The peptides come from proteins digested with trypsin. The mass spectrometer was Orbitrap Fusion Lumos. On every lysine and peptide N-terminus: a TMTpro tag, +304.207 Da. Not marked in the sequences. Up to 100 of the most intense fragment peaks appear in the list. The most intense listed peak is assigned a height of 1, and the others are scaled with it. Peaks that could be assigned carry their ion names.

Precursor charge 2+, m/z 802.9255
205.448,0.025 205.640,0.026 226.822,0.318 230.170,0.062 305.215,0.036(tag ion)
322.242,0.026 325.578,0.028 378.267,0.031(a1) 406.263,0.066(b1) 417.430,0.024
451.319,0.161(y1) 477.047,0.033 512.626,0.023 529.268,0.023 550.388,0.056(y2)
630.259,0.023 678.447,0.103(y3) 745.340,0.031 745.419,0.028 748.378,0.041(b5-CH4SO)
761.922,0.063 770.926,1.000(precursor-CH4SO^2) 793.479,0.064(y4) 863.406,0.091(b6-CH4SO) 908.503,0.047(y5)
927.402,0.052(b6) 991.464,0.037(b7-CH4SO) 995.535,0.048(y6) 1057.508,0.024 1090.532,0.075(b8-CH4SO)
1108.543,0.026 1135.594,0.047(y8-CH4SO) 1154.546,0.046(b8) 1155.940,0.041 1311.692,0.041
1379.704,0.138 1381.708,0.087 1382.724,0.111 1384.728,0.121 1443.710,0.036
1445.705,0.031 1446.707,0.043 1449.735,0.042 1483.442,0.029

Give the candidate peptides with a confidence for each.
TGM[+15.9949]SDDQVK
Assignment confidence: 99%

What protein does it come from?
Uncharacterized protein (Bd0952, Q6MPA7), residues 133 to 141.